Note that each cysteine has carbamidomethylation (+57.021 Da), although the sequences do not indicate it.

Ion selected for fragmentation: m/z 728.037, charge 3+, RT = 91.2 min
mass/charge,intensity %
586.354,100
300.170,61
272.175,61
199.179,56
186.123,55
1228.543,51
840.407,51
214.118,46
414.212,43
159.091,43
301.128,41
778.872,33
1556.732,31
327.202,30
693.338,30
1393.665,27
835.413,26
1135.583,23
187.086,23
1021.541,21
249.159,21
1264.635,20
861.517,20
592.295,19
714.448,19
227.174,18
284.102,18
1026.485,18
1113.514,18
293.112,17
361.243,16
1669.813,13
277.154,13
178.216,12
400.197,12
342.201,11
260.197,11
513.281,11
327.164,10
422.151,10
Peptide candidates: {"IWNVIYEENCFKPQTIK": "secure"}
Modified residues: only the fixed ones | Backbone bonds with an ion: 13 of 16 | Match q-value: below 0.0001 | Protein match: ERO1-like protein alpha (ERO1A, Q96HE7) | Residues: 199-215 | Precursor neutral mass: 2181.089 Da | Stretches of unproven order: I1-W2, P13-Q14, I16-K17
Explained peaks:
159.09 imm. W
186.12 NV-CO internal
214.12 NV internal
249.16 IY-CO internal
260.20 y2
272.18 a2
277.15 IY internal
293.11 YE internal
300.17 b2
301.13 WN internal
327.16 PQT internal
327.20 NVI internal
361.24 y3
400.20 WNV internal
414.21 b3
422.15 YEE internal
513.28 b4
586.35 y5
714.45 y6
778.87 y12^2+
835.41 y13^2+
861.52 y7
1021.54 y8
1026.49 y16-NH3^2+
1135.58 y9
1264.64 y10
1393.67 y11
1556.73 y12
1669.81 y13

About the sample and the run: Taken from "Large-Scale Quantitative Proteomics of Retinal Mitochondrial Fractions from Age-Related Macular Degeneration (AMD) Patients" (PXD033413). The sample derives from Homo sapiens. Sample details: material: retinal pigment epithelium, organelle-enriched fraction; clinical group: early AMD (Minnesota Grading System stage 2). The digesting enzyme was trypsin. Acquired on Orbitrap Fusion Lumos.